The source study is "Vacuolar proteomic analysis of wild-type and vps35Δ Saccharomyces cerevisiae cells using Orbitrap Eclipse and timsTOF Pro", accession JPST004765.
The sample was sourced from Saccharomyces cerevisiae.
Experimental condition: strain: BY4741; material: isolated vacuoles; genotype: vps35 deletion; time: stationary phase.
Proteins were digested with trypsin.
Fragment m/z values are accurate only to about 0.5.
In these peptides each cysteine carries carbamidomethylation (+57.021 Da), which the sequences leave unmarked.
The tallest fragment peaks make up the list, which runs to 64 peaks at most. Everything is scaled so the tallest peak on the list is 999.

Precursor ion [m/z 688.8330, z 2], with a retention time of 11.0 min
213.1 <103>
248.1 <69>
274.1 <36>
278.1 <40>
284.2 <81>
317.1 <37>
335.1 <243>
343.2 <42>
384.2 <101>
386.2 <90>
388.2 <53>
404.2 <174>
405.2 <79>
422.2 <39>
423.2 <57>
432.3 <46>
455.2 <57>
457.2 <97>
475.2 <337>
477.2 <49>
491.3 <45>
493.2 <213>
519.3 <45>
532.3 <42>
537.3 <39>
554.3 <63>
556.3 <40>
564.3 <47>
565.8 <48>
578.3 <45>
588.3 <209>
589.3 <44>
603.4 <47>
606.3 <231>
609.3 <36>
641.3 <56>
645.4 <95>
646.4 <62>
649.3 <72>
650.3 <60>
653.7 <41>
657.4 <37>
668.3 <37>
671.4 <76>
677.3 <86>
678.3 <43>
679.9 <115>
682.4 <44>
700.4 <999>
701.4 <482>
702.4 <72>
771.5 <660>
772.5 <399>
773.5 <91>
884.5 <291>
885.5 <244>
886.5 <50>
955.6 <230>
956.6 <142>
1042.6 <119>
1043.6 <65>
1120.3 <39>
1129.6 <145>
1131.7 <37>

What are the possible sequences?
SCSSALAPATFHK (0.99)

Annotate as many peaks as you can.
y6 700.4
y7 771.5
y6 isotope 701.4
y7 isotope 772.5
b5-H2O 475.2
y8 884.5
b3 335.1
b6 606.3
y9 955.6
b5 493.2
b6-H2O 588.3
b4-H2O 404.2
y11 1129.6
y9 isotope 956.6
y10 1042.6
p-H2O++ 679.9
y12++ 645.4
y7++ 386.2
b7 677.3
y2 284.2
a7 649.3
b2 248.1
y10 isotope 1043.6
y5 603.4
a6 578.3
y6-H2O 682.4
b6-H2O isotope 589.3
b7 isotope 678.3
y4 532.3
b4 422.2
b3-H2O 317.1

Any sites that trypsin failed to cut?
No site was missed.

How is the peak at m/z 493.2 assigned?
That's b5 at m/z 493.2, in other words the first 5 residues (SCSSA), charge 1+.

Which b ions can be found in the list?
b2, b3, b4, b5, b6 and b7.